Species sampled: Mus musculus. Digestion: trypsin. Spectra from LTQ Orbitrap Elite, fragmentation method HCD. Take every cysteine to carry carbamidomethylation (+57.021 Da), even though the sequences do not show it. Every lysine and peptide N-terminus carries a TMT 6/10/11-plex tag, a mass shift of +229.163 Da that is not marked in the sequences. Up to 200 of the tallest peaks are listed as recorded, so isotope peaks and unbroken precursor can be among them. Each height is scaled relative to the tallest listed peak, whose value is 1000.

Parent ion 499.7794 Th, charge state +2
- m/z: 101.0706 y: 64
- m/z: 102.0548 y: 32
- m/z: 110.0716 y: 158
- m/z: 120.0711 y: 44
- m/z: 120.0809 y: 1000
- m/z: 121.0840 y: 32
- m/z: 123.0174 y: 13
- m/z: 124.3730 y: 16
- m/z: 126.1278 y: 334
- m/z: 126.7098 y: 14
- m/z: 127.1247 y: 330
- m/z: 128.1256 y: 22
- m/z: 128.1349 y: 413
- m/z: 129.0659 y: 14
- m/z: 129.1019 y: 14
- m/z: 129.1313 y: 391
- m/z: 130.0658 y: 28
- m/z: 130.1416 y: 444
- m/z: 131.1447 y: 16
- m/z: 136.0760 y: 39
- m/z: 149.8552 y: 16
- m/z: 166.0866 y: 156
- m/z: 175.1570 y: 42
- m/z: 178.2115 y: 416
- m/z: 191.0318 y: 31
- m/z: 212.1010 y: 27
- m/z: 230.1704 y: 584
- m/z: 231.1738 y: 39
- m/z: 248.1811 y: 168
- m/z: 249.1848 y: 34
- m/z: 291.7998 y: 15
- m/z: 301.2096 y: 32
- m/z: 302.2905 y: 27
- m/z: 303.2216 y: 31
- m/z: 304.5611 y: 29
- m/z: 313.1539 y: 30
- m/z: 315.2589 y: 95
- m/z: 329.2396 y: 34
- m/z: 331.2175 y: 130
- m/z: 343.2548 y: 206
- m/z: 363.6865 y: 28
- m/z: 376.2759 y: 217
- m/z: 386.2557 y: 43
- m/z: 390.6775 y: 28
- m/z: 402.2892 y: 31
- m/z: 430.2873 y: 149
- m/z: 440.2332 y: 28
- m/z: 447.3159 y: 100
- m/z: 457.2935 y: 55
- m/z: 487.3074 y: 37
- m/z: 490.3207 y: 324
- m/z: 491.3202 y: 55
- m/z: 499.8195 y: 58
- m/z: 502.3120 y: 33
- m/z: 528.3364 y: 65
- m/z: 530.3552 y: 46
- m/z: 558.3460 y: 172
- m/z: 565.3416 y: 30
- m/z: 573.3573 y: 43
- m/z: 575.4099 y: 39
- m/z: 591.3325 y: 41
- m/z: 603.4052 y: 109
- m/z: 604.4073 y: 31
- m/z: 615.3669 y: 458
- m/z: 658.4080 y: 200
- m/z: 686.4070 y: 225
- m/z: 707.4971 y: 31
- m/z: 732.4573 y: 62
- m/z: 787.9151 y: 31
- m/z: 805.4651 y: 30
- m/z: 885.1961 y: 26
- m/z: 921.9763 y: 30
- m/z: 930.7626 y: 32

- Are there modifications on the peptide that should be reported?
  Nope.

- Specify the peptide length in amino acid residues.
  It contains 7 residues.

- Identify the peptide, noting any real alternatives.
  1. TVQGAFF | near certain, 98%

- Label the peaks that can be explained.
  120.0809  imm. F
230.1704  cleaved tag
615.3669  b4
130.1416  tag reporter
128.1349  tag reporter
129.1313  tag reporter
126.1278  tag reporter
127.1247  tag reporter
686.4070  b5
658.4080  a5
558.3460  b3
166.0866  y1
430.2873  b2
331.2175  b1
101.0706  imm. Q
530.3552  a3
231.1738  cleaved tag 13C
121.0840  imm. F 13C
303.2216  a1
402.2892  a2
313.1539  y2
128.1256  tag reporter
131.1447  tag reporter

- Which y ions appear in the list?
  y1 and y2.

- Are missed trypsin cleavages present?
  None.

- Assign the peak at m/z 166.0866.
  Identity of m/z 166.0866: y1 - the last residue (F), charge 1+.